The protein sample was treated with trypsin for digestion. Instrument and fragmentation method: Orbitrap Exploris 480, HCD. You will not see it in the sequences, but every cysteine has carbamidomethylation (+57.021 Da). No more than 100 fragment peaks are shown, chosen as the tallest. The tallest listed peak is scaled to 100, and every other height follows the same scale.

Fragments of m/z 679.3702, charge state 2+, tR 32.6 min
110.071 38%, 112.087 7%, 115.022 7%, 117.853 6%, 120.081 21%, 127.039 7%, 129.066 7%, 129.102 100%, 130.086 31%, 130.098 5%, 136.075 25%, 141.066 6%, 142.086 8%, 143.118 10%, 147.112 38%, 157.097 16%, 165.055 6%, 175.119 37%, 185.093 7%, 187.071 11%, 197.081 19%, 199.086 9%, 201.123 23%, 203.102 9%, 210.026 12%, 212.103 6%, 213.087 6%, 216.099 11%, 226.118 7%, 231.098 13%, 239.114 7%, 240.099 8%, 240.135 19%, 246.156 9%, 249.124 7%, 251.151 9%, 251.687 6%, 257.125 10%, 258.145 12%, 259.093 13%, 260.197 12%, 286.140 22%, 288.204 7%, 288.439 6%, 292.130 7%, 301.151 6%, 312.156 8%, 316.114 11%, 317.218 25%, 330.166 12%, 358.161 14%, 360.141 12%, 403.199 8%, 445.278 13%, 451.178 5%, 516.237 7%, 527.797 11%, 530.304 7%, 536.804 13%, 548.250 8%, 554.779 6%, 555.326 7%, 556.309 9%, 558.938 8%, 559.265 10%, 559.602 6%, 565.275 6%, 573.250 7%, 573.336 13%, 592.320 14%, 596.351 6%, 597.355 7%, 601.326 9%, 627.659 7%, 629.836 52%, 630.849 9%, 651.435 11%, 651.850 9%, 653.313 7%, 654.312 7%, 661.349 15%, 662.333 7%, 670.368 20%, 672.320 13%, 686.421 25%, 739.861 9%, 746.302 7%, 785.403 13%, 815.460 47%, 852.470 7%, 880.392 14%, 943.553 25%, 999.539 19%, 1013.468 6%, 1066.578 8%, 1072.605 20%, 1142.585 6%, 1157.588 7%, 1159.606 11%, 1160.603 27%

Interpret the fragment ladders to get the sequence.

The 2+ precursor at m/z 679.3702 corresponds to a neutral mass of 1356.726 Da.

y ions, from the C-terminus, starting at water plus a proton (19.018):
y1 147.112: +128.094 = K
y2 260.197: +113.085 = L/I
y3 317.218: +57.021 = G
y4 445.278: +128.060 = Q
y5 573.336: +128.058 = Q
y6 686.421: +113.085 = L/I
y7 815.460: +129.039 = E
y8 943.553: +128.093 = K
y9 1072.605: +129.052 = E
From the last y ion up to MH+: 285.13 = possibly E + R, or V + W (order not shown)

The b series is read from the N-terminus and starts from a proton (1.007):
b 157.097: +156.090 = possibly R, or G + V (order not shown)
b 286.140: +129.043 = E
b 672.320: +386.180 = an open gap
b 785.403: +113.083 = L/I

Putting the steps together: (156.090 Da)EEKELQQGLK. This is not a full sequence. I and L are not distinguished.

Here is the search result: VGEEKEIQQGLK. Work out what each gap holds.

- VG: calculated 156.090, observed 156.090
The whole peptide comes to 1356.725 Da, against 1356.726 measured.

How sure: 0.99
Marked peaks: 129.10: a2, 629.84: y11^2, 815.46: y7, 147.11: y1, 130.09: y1-NH3, 317.22: y3, 686.42: y6, 943.55: y8, 286.14: b3, 670.37: prec-H2O^2, 1072.61: y9, 157.10: b2, 592.32: y10-H2O^2, 445.28: y4, 785.40: b7, 259.09: int EE, 672.32: b6, 573.34: y5, 536.80: y9^2, 231.10: int EE-CO, 258.15: a3, 260.20: y2, 316.11: int GEE, 187.07: int GE, 527.80: y9-H2O^2, 257.13: int QQ, 601.33: y10^2, 556.31: y5-NH3, 654.31: b6-H2O